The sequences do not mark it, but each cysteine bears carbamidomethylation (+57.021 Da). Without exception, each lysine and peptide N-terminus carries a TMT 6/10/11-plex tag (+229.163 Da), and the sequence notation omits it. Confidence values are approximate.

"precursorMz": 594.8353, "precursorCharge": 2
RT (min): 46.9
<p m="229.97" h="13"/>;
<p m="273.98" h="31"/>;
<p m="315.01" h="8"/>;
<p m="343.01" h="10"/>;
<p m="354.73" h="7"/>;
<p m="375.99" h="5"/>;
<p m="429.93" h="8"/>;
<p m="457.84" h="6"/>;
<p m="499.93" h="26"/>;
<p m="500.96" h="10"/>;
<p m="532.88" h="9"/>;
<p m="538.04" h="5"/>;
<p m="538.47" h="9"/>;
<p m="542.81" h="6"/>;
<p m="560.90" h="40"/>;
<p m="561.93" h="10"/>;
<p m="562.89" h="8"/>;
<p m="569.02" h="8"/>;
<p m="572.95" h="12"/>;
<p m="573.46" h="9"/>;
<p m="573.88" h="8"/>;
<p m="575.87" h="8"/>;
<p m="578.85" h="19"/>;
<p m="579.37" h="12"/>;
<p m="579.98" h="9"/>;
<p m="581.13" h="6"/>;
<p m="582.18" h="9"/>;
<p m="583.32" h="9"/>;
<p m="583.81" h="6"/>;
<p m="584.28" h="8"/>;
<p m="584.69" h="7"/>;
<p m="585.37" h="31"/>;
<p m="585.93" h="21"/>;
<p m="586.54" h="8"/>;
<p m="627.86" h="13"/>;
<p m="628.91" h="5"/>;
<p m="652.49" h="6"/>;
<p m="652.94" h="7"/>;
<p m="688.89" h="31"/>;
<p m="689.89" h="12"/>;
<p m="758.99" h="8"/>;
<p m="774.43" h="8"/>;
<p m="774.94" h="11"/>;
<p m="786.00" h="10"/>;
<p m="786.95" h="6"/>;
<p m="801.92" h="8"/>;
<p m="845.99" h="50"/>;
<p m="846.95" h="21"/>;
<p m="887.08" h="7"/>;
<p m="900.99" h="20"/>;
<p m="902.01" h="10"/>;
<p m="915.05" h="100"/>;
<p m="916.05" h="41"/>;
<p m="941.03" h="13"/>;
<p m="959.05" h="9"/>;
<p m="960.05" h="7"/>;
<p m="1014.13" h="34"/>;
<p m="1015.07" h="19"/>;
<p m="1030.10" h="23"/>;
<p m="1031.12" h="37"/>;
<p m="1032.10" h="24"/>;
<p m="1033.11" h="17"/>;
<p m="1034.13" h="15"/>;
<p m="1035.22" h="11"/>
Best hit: ISMPQEVR, 95%
Modified residues: only the fixed ones | Theoretical neutral mass: 1187.6535 Da | Precursor error: +2.1 ppm | Share of listed intensity explained: 47% | Bonds covered: 6 of 7 | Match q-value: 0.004 | Protein's organism: Homo sapiens | Termini: one end was not made by the enzyme | Stretches of unproven order: P4-Q5
Fragment assignments: 273.98 = y2 | 315.01 = a1 | 343.01 = b1 | 429.93 = b2 | 532.88 = a3 | 560.90 = b3 | 561.93 = b3 M+1 | 585.37 = prec-H2O++ | 627.86 = y5 | 628.91 = y5 M+1 | 758.99 = y6 | 786.00 = b5 | 786.95 = b5 M+1 | 845.99 = y7 | 846.95 = y7 M+1 | 887.08 = a6 | 915.05 = b6 | 916.05 = b6 M+1 | 1014.13 = b7 | 1015.07 = b7 M+1

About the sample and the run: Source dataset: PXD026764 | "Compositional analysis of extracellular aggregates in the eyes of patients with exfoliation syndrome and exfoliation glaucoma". Organism(s): Homo sapiens. Digestion of the proteins employed trypsin. Measured on Orbitrap Fusion (CID). MS2 resolution: low (0.5 m/z tolerance).